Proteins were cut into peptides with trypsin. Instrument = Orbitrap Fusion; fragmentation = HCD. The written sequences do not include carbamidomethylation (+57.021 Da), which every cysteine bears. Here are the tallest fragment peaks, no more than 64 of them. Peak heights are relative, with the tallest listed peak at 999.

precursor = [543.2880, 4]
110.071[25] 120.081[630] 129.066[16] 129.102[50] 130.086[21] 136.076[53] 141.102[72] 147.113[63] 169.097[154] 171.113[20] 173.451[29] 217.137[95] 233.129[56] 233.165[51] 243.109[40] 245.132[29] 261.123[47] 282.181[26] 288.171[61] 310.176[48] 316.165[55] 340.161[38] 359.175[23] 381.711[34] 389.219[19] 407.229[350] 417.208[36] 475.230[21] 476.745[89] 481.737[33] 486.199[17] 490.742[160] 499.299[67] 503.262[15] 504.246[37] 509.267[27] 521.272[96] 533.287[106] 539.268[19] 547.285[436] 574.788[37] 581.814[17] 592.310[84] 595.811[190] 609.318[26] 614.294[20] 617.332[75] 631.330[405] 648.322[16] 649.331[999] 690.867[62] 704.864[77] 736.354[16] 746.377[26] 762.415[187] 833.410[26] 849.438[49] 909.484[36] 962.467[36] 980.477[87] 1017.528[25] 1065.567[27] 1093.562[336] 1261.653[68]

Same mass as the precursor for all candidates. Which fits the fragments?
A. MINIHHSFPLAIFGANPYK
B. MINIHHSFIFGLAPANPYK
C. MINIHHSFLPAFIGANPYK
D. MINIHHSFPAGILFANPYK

MINIHHSFLPAFIGANPYK, candidate C.

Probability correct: 0.99
Fragment ions: 110.071 (H immonium), 120.081 (F immonium), 129.066 (int(GA)), 129.102 (y(1)-H2O), 130.086 (y(1)-NH3), 136.076 (Y immonium), 141.102 (int(PA-CO)), 147.113 (y(1)), 169.097 (int(PA)), 171.113 (int(IG)), 217.137 (a(2)), 233.129 (int(PY-CO)), 243.109 (int(GAN)), 245.132 (b(2)), 261.123 (int(PY)), 282.181 (int(LPA)), 310.176 (y(2)), 316.165 (int(PAF)), 340.161 (int(GANP)), 359.175 (b(3)), 381.711 (y(7) 2+), 389.219 (y(3)-H2O), 407.229 (y(3)), 417.208 (b(7) 2+), 481.737 (b(8)-H2O 2+), 490.742 (b(8) 2+), 503.262 (y(4)-H2O), 504.246 (y(4)-NH3), 521.272 (y(4)), 547.285 (b(9) 2+), 592.310 (y(5)), 595.811 (b(10) 2+), 609.318 (b(5)), 631.330 (b(11) 2+), 649.331 (y(6)), 704.864 (b(12) 2+), 746.377 (b(6)), 762.415 (y(7)), 833.410 (b(7)), 909.484 (y(8)), 962.467 (b(8)-H2O), 980.477 (b(8)), 1065.567 (a(9)), 1093.562 (b(9)), 1261.653 (b(11))